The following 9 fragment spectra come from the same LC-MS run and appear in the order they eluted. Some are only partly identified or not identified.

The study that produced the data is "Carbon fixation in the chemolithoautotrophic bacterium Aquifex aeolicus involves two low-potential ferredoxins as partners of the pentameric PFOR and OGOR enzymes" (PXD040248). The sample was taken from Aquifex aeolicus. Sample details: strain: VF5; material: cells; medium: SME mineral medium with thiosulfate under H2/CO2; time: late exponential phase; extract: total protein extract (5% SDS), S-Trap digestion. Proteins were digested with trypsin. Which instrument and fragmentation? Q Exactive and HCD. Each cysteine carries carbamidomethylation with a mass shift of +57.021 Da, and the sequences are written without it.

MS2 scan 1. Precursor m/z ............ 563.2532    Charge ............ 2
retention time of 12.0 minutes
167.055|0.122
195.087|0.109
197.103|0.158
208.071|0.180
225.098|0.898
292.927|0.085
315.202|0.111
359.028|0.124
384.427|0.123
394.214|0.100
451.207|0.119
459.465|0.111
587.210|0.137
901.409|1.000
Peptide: SHPEEACPAK (prob. 60%); alternatively another sequence or form (prob. 40%)
Fragment matches:
a2: 197.10
b2: 225.10
y3: 315.20
y8^2+: 451.21
PEEAC internal: 587.21
y8: 901.41

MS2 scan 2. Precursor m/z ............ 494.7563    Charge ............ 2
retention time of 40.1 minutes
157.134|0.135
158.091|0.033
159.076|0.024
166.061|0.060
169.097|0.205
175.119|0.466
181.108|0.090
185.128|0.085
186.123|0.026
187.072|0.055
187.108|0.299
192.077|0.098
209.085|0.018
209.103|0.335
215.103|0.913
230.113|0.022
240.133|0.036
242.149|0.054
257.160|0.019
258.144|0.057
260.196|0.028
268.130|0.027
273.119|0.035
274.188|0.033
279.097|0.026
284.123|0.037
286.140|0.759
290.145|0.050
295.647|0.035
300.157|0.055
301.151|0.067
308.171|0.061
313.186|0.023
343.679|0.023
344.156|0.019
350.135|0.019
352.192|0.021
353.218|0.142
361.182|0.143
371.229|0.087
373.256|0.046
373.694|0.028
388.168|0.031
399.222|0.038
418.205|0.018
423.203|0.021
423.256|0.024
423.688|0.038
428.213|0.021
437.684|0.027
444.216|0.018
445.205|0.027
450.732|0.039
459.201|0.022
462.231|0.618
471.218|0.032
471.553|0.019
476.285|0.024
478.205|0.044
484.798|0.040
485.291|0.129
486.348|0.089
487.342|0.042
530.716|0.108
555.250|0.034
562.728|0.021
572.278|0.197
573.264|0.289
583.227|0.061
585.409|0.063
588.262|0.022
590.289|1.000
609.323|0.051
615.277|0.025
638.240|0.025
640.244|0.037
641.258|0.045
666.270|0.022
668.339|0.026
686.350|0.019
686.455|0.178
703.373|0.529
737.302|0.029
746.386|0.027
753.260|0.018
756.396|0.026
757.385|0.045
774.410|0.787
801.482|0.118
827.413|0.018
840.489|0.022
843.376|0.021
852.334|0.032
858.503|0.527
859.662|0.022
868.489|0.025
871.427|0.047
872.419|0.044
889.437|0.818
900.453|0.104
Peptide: VDALQTADR (prob. 99%)
Fragment matches:
AL-CO internal: 157.13
y1-NH3: 158.09
DA-CO internal: 159.08
y1: 175.12
AL internal: 185.13
DA internal: 187.07
a2: 187.11
b2: 215.10
QT internal: 230.11
LQ internal: 242.15
a3: 258.14
b3-H2O: 268.13
y2-NH3: 273.12
b3: 286.14
y2: 290.15
y5^2+: 295.65
DAL internal: 300.16
QTA internal: 301.15
ALQ internal: 313.19
y6-NH3^2+: 343.68
y3-NH3: 344.16
y6^2+: 352.19
y3: 361.18
a4: 371.23
b4: 399.22
DALQ internal: 428.21
y4-H2O: 444.22
y4-NH3: 445.21
y4: 462.23
y5-H2O: 572.28
y5-NH3: 573.26
y5: 590.29
y6-NH3: 686.35
y6: 703.37
y7-H2O: 756.40
y7-NH3: 757.39
y7: 774.41
y8-H2O: 871.43
y8-NH3: 872.42
y8: 889.44

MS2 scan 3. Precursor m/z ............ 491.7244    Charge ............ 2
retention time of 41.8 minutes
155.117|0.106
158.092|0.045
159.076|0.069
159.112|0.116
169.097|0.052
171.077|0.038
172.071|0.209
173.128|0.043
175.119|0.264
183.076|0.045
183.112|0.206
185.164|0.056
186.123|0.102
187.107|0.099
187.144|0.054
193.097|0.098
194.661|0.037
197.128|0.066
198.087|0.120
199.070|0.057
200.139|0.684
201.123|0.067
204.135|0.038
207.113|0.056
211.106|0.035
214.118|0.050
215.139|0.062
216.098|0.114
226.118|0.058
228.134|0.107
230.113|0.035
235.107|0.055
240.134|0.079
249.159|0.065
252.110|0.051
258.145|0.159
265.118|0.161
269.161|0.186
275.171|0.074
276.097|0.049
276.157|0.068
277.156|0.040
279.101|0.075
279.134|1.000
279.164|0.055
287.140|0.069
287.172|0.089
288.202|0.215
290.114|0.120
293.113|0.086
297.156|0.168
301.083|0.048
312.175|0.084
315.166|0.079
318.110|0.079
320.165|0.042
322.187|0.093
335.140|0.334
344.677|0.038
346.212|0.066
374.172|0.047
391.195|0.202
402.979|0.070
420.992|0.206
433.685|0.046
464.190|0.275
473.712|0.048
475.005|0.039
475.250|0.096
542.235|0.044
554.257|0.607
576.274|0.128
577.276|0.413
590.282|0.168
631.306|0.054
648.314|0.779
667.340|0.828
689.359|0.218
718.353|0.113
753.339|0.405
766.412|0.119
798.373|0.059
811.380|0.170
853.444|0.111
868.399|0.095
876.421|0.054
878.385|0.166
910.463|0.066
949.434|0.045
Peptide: NGYAIECR (prob. 99%)
Fragment matches:
y1-NH3: 158.09
b2: 172.07
y1: 175.12
b3-NH3: 318.11
b3: 335.14
y3: 464.19
y4: 577.28
y5: 648.31
y6: 811.38
y7: 868.40

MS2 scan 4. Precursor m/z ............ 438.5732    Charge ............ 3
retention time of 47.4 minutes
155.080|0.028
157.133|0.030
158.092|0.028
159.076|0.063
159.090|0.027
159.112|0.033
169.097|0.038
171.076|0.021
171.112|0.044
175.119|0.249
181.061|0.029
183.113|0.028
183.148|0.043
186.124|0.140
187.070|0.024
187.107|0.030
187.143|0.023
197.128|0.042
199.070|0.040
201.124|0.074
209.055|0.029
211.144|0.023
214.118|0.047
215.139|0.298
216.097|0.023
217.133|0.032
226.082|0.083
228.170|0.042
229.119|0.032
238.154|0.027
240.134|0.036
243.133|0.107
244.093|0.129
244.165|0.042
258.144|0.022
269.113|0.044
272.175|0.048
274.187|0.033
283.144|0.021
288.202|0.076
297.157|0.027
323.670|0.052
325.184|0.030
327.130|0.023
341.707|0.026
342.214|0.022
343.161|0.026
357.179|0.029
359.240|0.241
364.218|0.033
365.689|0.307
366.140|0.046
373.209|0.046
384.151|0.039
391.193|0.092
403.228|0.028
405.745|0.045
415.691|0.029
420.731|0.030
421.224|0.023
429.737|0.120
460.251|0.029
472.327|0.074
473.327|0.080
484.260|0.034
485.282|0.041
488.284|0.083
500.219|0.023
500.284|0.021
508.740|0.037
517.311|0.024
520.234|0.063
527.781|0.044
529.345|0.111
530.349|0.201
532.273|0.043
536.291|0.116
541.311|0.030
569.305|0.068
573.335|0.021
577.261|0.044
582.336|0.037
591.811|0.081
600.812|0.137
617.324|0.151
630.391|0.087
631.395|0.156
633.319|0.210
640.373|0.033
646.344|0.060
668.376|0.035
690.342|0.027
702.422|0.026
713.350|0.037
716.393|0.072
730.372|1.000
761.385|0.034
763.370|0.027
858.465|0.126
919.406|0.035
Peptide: LENVKPLESER (prob. 99%)
Fragment matches:
y1-NH3: 158.09
y1: 175.12
PL-CO internal: 183.15
NV-CO internal: 186.12
PL internal: 211.14
NV internal: 214.12
a2: 215.14
EN-CO internal: 216.10
EN-H2O internal: 226.08
VK internal: 228.17
b2: 243.13
EN internal: 244.09
NVK internal: 342.21
ENV internal: 343.16
b3: 357.18
y6^2+: 365.69
y3: 391.19
y7-H2O^2+: 420.73
y7-NH3^2+: 421.22
y7^2+: 429.74
y4: 520.23
y9-NH3^2+: 527.78
y9^2+: 536.29
y10-H2O^2+: 591.81
y10^2+: 600.81
y5: 633.32
y6-NH3: 713.35
y6: 730.37
y7: 858.47

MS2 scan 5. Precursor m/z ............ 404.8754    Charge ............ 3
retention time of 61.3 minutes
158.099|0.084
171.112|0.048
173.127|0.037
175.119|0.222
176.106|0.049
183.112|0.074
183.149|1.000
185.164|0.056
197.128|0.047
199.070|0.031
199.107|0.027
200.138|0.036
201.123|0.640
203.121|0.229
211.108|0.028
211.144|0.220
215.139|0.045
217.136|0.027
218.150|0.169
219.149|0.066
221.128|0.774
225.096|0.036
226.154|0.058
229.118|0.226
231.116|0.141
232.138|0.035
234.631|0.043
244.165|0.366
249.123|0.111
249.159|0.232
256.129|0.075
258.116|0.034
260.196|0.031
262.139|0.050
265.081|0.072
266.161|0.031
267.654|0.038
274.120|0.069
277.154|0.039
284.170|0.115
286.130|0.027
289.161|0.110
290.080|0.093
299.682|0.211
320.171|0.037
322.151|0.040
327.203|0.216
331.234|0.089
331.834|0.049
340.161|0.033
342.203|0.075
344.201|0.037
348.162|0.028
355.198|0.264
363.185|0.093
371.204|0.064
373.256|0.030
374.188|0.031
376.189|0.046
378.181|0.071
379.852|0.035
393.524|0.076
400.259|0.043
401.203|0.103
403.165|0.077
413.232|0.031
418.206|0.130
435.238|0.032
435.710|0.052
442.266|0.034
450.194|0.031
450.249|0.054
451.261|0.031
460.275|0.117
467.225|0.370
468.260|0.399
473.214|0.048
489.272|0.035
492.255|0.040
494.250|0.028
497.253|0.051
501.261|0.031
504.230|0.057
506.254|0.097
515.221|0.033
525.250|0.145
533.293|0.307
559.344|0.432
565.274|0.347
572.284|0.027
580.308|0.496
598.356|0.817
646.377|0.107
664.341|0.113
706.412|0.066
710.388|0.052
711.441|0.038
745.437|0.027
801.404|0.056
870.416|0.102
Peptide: NPSIHVFENR (prob. 90%)
Fragment matches:
y1: 175.12
y2: 289.16
y6^2+: 401.20
y3: 418.21
y8-H2O^2+: 492.26
y8^2+: 501.26
y4: 565.27
y5: 664.34
y6: 801.40

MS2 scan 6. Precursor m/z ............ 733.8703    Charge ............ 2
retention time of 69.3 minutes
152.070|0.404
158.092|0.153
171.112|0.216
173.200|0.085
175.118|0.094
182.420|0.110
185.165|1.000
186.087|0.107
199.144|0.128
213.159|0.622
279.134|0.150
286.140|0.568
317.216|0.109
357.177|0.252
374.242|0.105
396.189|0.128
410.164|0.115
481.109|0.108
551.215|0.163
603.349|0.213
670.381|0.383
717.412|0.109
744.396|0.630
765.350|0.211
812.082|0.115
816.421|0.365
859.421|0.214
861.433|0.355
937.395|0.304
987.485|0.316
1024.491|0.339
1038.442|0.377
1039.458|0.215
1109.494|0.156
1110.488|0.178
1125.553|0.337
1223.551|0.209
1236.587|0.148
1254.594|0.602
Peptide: IVETYEETQNLK (prob. 99%)
Fragment matches:
a2: 185.17
b2: 213.16
y3: 374.24
y5: 603.35
y7: 861.43
y8: 1024.49
y9: 1125.55
y10-H2O: 1236.59
y10: 1254.59

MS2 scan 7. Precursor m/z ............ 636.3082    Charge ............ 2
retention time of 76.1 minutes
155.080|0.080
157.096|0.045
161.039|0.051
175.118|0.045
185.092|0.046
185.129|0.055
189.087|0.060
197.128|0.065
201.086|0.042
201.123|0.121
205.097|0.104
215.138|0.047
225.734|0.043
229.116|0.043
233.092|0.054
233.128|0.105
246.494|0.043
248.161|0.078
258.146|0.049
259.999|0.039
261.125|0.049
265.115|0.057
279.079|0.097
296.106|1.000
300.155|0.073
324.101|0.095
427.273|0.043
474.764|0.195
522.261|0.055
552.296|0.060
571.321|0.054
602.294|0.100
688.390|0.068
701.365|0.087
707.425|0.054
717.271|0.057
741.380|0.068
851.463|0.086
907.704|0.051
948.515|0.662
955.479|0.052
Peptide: CYPYNNLVTK (prob. 70%); alternatively another sequence or form (prob. 30%)
Fragment matches:
VT internal: 201.12
YP-CO internal: 233.13
y2: 248.16
YP internal: 261.13
a2: 296.11
b2: 324.10
y8^2+: 474.76
PYNNL internal: 602.29
PYNNLV internal: 701.37
y7: 851.46
y8: 948.52

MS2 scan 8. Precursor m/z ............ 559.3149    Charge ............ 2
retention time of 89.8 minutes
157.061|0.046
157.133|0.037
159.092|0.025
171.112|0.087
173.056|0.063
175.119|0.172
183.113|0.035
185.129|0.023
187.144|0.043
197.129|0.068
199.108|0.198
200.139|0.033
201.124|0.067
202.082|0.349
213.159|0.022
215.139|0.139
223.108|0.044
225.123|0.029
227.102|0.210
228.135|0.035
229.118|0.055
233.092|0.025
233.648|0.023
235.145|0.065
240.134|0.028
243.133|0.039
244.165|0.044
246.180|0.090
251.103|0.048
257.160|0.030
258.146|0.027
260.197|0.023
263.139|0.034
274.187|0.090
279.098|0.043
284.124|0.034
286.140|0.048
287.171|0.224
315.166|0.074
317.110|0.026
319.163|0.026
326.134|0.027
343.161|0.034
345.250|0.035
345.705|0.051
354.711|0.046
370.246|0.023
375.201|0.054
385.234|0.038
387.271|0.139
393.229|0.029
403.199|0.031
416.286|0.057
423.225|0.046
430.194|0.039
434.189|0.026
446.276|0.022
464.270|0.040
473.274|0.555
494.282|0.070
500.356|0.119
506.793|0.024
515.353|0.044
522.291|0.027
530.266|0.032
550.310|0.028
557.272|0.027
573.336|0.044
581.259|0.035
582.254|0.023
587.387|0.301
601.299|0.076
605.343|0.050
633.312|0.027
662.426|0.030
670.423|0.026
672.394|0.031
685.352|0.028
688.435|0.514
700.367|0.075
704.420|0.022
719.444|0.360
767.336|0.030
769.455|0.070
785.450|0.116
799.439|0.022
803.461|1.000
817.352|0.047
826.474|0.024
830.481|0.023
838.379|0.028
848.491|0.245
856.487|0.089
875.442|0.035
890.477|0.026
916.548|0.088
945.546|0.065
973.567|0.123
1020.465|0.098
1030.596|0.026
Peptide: SGGLDTSIIVR (prob. 99%)
Fragment matches:
y1: 175.12
b3: 202.08
GGL internal: 228.14
y2-NH3: 257.16
y2: 274.19
GLD internal: 286.14
a4: 287.17
b4: 315.17
GGLD internal: 343.16
y3-NH3: 370.25
y3: 387.27
y7-H2O^2+: 393.23
b5: 430.19
y4: 500.36
y10-H2O^2+: 506.79
precursor-H2O^2+: 550.31
y5: 587.39
y6-H2O: 670.42
y6: 688.44
y7-H2O: 785.45
y7: 803.46
y8: 916.55
y9: 973.57
y10: 1030.60

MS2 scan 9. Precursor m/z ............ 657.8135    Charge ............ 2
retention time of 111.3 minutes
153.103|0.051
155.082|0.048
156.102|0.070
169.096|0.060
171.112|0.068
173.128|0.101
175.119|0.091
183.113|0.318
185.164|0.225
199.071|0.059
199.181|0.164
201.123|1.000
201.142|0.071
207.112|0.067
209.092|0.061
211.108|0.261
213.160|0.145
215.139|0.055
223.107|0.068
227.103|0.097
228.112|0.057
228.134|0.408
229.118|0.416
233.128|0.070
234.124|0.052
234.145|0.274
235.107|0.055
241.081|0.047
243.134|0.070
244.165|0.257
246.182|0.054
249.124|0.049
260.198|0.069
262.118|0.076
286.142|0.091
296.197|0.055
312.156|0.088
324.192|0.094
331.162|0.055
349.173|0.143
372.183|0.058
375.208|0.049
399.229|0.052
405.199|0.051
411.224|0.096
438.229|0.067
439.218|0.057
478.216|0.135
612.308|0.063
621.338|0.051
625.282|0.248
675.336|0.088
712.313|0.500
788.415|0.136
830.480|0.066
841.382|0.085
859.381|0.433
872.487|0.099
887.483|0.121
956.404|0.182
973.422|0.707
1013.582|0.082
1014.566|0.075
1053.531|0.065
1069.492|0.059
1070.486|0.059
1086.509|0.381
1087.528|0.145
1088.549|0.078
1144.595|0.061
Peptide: EVINFSFEDSK (prob. 99%)
Fragment matches:
VI-CO internal: 185.16
a2: 201.12
FS-CO internal: 207.11
b2-H2O: 211.11
VI internal: 213.16
IN internal: 228.13
b2: 229.12
NF-CO internal: 234.12
y2: 234.15
FS internal: 235.11
NF internal: 262.12
b3-H2O: 324.19
y3-H2O: 331.16
y3: 349.17
b4-NH3: 439.22
y4: 478.22
y5: 625.28
y6: 712.31
y7: 859.38
y8-NH3: 956.40
y8: 973.42
y9: 1086.51